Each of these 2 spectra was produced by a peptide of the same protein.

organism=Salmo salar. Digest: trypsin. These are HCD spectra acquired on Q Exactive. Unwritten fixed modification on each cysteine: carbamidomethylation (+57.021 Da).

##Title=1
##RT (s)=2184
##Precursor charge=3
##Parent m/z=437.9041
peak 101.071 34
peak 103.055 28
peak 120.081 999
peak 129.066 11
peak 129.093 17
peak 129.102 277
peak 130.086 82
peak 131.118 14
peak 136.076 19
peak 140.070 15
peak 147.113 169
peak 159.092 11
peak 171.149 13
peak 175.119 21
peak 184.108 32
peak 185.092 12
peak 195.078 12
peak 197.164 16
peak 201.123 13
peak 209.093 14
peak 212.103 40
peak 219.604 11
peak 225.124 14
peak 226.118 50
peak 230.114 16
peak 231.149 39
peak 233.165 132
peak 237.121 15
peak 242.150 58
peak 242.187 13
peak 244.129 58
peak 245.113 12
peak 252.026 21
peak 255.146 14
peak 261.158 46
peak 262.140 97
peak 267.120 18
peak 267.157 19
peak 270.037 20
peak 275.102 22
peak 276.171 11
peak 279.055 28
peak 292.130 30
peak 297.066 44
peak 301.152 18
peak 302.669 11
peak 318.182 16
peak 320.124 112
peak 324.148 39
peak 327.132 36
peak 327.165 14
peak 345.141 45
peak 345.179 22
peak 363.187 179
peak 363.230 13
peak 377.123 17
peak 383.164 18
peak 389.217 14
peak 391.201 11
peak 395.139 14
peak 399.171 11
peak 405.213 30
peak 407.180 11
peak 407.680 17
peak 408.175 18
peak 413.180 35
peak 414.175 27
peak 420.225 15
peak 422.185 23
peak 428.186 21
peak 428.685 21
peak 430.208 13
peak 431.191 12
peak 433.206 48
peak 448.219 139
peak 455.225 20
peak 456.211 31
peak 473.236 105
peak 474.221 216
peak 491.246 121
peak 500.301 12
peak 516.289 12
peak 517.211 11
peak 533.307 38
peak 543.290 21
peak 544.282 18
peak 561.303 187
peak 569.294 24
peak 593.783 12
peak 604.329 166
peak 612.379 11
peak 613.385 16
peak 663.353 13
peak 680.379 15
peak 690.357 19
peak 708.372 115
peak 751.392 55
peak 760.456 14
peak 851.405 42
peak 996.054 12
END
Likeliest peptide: KN[Deamidated]GFLFIQTDK, confident, 98%
Interpreted peaks: 101.07 imm. Q | 120.08 imm. F | 129.10 y1-H2O | 130.09 y1-NH3 | 147.11 y1 | 212.10 internal QT-H2O | 226.12 b2-H2O | 230.11 internal QT | 233.17 internal FL-CO | 237.12 y4-H2O++ | 242.15 internal IQ | 244.13 b2 | 245.11 y2-NH3 | 261.16 internal FL | 262.14 y2 | 301.15 b3 | 302.67 y5++ | 318.18 internal GFL | 320.12 internal N[Deamidated]GF | 327.13 internal QTD-H2O | 345.14 internal QTD | 345.18 y3-H2O | 363.19 y3 | 389.22 internal FIQ | 420.23 a4 | 430.21 b4-H2O | 431.19 b4-NH3 | 433.21 internal N[Deamidated]GFL | 448.22 b4 | 473.24 y4-H2O | 474.22 y4-NH3 | 491.25 y4 | 533.31 a5 | 543.29 b5-H2O | 544.28 b5-NH3 | 561.30 b5 | 604.33 y5 | 680.38 a6 | 690.36 b6-H2O | 708.37 b6 | 751.39 y6

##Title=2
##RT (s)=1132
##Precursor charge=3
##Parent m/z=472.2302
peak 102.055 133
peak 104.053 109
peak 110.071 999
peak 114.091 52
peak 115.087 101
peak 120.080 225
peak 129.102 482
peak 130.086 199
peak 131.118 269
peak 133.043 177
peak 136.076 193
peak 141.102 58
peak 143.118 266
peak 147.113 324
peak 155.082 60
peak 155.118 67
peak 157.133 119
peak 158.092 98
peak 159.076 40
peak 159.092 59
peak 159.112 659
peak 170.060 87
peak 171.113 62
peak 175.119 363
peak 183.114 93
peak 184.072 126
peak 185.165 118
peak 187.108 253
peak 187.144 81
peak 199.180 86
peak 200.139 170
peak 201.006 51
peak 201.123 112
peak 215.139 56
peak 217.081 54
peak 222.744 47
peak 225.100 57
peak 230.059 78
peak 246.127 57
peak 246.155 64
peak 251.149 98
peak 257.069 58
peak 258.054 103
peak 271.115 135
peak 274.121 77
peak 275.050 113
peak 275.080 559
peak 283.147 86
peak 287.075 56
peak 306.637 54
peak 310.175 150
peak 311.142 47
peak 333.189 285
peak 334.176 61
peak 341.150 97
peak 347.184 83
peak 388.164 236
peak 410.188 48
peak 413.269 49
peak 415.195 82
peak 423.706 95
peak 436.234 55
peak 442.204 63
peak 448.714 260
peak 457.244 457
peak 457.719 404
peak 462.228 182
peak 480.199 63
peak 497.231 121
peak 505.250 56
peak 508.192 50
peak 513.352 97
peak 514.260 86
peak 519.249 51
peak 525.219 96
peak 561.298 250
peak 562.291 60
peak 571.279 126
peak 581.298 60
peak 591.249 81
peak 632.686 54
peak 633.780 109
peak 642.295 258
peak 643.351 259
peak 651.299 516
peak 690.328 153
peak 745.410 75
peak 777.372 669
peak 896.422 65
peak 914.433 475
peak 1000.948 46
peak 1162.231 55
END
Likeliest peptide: ICNLHSEVESAR, confident, 99%
Interpreted peaks: 102.06 imm. E | 110.07 imm. H | 133.04 imm. C(cam) | 158.09 y1-NH3 | 175.12 y1 | 246.13 a2 | 246.16 y2 | 274.12 b2 | 311.14 b5-NH3++ | 333.19 y3 | 388.16 b3 | 448.71 y8-H2O++ | 457.72 y8++ | 462.23 y4 | 505.25 y9-H2O++ | 514.26 y9++ | 525.22 internal CNLH | 561.30 y5 | 571.28 y10++ | 642.30 y11-H2O++ | 651.30 y11++ | 690.33 y6 | 777.37 y7 | 896.42 y8-H2O | 914.43 y8

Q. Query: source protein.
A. Complement C5 isoform X1 (c5, A0A1S3PRG9).